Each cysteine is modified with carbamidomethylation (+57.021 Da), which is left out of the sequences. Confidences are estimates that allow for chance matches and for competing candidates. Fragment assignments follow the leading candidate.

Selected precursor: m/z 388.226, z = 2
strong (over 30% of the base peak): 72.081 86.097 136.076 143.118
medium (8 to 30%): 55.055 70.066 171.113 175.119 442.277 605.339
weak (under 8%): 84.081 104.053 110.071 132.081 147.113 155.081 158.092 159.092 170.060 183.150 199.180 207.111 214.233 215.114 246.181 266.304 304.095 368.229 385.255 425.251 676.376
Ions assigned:
- P immonium, 70.066
- V immonium, 72.081
- L/I immonium, 86.097
- Y immonium, 136.076
- a2, 143.118
- int(GP), 155.081
- y1-NH3, 158.092
- b2, 171.113
- y1, 175.119
- y3-NH3, 368.229
- y3, 385.255
- y4-NH3, 425.251
- y4, 442.277
- y5, 605.339
- y6, 676.376
Peptide matches:
#1 VAYGPLR 99%
Mods: none
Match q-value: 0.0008
Measured neutral mass: 774.437 Da
Order not shown by the fragments: P5-L6

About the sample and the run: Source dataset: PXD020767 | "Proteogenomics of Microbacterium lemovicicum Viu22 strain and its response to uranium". The sample originates from Microbacterium sp. LEw-1055. Conditions of this sample: strain: Viu22. The proteins had been digested by trypsin. The experiment used Q Exactive HF as its mass spectrometer.